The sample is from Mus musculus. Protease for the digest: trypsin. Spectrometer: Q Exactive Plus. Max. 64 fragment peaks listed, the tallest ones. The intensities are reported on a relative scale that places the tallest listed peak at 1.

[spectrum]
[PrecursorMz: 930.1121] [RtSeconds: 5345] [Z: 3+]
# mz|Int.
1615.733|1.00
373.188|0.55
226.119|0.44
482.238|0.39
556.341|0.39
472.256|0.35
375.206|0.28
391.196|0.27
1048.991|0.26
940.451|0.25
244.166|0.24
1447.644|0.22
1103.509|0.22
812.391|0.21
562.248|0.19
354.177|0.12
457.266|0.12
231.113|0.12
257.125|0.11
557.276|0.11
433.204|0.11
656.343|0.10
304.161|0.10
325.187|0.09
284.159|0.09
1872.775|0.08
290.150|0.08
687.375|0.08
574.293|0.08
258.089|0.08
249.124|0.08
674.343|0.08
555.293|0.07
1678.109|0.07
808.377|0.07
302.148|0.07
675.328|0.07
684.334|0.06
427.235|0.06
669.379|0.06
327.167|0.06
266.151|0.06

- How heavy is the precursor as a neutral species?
  With 1.00728 as the proton mass, (m/z − 1.00728) × 3 = 2787.314 Da.

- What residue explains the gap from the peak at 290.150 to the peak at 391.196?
  Subtraction gives 101.046, which matches the residue mass of threonine (T) (101.048).

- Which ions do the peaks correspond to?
  y2 +ER = 304.161, y3 +E = 433.204, y4 +E = 562.248, y5 +L = 675.328, y6 +H = 812.391, y8 +GA = 940.451, y9 +Y = 1103.509, y12 +SQE = 1447.644, y14 +PA = 1615.733, y14^2 = 808.377, y18^2 = 1048.991, b3 +AAF = 290.150, b4 +T = 391.196, b4-H2O = 373.188, b5-H2O = 472.256, b7-H2O = 674.343, int. PQ = 226.119, int. FT-H2O = 231.113, int. FT = 249.124, int. QQ = 257.125, int. TPQ = 327.167, int. PQQ = 354.177, int. PQQQ = 482.238

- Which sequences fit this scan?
  #1 AAFTVTTPQQQPASQEYGAHLEEER, probability 99%

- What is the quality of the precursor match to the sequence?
  m/z (calc) = 930.1106; error = +1.6 ppm.

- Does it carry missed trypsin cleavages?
  No site was missed.